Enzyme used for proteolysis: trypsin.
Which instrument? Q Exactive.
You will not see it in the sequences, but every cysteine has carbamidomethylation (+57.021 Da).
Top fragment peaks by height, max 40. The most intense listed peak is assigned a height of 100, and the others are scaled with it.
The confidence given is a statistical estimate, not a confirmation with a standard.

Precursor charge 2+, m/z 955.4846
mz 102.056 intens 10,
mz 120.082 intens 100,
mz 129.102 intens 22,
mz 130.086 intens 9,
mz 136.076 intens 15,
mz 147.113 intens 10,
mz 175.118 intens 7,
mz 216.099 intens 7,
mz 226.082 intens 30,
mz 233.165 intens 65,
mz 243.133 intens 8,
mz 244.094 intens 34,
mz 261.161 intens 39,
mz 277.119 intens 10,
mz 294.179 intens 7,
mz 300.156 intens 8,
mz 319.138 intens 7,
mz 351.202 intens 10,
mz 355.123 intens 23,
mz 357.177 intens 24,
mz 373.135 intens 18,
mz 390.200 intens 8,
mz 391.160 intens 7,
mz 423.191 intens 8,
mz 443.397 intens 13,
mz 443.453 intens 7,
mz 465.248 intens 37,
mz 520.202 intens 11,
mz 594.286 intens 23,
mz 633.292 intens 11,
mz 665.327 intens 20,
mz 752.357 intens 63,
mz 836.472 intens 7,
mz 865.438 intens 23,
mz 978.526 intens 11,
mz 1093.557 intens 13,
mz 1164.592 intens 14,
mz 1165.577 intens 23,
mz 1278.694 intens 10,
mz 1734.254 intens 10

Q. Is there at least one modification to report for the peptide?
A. Nope.

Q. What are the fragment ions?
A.
mz,ion
147.113,y1
294.179,y2
351.202,y3
465.248,y4
594.286,y5
665.327,y6
752.357,y7
865.438,y8
978.526,y9
1093.557,y10
1164.592,y11
261.161,b2
390.200,b3
633.292,b5
129.102,y1-H2O
130.086,y1-NH3
233.165,a2
216.099,int EN-CO
226.082,int EN-H2O
243.133,int EI
244.094,int EN
277.119,int FE
300.156,int IAD
319.138,int NGF
355.123,int ENE-H2O
357.177,int NEI
373.135,int ENE
391.160,int FEN
520.202,int FENE
102.056,imm(E)
120.082,imm(F)

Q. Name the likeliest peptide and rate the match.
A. LFENEIADLISAENGFK
Est. probability: 0.99
Other contenders: none in contention

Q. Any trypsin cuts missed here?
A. None present.